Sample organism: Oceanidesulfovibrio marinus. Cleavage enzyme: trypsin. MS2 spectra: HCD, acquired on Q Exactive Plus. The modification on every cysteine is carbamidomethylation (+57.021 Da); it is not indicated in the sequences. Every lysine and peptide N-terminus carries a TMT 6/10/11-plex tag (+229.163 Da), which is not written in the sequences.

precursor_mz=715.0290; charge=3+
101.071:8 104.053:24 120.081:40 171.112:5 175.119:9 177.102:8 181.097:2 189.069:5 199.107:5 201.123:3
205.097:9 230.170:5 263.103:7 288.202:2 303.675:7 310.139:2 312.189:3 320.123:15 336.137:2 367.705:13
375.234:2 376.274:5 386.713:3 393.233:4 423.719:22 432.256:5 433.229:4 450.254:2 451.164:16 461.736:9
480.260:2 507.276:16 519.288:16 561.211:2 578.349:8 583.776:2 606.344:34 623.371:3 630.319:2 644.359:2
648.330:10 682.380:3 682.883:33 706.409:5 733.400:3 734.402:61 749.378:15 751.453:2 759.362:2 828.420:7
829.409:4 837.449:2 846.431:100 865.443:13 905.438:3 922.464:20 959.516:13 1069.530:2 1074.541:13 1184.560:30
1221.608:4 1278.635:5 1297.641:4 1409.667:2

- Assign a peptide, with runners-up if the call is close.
  YGGVQMGFDLPTESGSLR (prob. 99%)

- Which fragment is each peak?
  {"846.43": "y8", "734.40": "b5", "120.08": "imm(F)", "606.34": "b4", "1184.56": "b9", "104.05": "imm(M)", "423.72": "y8++", "922.46": "b7", "507.28": "b3", "451.16": "MGFD internal", "519.29": "y5", "749.38": "y7", "320.12": "GFD internal", "959.52": "y9", "1074.54": "y10", "865.44": "b6", "648.33": "y6", "175.12": "y1", "205.10": "GF internal", "578.35": "a4", "177.10": "GF-CO internal", "101.07": "imm(Q)", "263.10": "FD internal", "828.42": "y8-H2O", "199.11": "PT internal", "171.11": "PT-CO internal", "1278.64": "y12", "432.26": "y4", "189.07": "MG internal", "230.17": "intact tag", "706.41": "a5", "1297.64": "b10", "393.23": "b1", "829.41": "y8-NH3", "1221.61": "y11", "312.19": "LPT internal", "201.12": "SL internal", "905.44": "b7-NH3", "1069.53": "b8", "181.10": "PT-H2O internal", "288.20": "y2", "336.14": "MGF internal", "450.25": "b2", "1409.67": "y13", "630.32": "y6-H2O", "480.26": "y9++", "837.45": "a6", "375.23": "y3"}

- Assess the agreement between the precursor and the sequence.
  Referenced to the computed m/z of 715.0279, the error is +1.6 ppm.